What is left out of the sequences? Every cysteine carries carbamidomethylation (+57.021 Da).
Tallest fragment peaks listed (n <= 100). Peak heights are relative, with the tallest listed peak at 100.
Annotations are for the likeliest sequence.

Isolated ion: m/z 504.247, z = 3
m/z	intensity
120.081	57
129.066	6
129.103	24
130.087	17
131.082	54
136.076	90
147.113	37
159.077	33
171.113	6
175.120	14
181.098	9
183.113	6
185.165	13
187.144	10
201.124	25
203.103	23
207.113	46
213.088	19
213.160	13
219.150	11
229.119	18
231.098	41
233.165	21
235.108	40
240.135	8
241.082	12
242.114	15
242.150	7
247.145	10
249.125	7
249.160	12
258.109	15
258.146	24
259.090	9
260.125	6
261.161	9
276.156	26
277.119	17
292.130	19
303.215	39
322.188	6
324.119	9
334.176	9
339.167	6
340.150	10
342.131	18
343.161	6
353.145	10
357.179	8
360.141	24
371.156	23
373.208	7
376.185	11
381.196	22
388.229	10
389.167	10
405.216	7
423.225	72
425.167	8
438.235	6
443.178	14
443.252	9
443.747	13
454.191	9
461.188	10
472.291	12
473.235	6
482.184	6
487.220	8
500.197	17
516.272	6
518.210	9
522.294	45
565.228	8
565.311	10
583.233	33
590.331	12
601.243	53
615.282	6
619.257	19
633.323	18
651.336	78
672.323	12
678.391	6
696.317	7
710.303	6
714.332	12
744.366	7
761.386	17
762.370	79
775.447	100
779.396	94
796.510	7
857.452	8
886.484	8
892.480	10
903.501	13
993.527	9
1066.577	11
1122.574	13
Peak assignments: 120.081 F immonium, 129.103 y1-H2O, 130.087 y1-NH3, 131.082 a2, 147.113 y1, 159.077 b2, 201.124 internal EV-CO, 203.103 internal TE-CO, 213.088 internal TE-H2O, 219.150 internal VF-CO, 229.119 internal EV, 231.098 internal TE, 242.114 b3-H2O, 242.150 internal LQ, 247.145 internal VF, 249.125 internal FE-CO, 258.109 internal QE, 258.146 y2-H2O, 260.125 b3, 276.156 y2, 277.119 internal FE, 339.167 internal QEV-H2O, 342.131 internal TEE-H2O, 357.179 internal QEV, 360.141 internal TEE, 371.156 b4-H2O, 376.185 internal EVF, 381.196 y6-H2O^2+, 389.167 b4, 405.216 y3-H2O, 423.225 y3, 438.235 y7-NH3^2+, 461.188 internal TEET, 500.197 b5-H2O, 518.210 b5, 522.294 y4, 601.243 b6-H2O, 619.257 b6, 633.323 y5-H2O, 651.336 y5, 714.332 b7-H2O, 761.386 y6-H2O, 762.370 y6-NH3, 779.396 y6, 892.480 y7, 993.527 y8, 1122.574 y9
Suggested sequence: SATEETLQEVFEK
Assignment confidence: 99%
Chemical formula: C65H103N15O26 | Monoisotopic mass: 1509.7199 Da | Explained intensity: 60% | Bond coverage: 11 of 12 | Source protein: Nucleolin (NCL, P19338) | Organism: Homo sapiens | Observed mass: 1509.719 Da | Order not shown by the fragments: S1-A2

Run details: Species sampled: Homo sapiens. The experiment used HCD for fragmentation.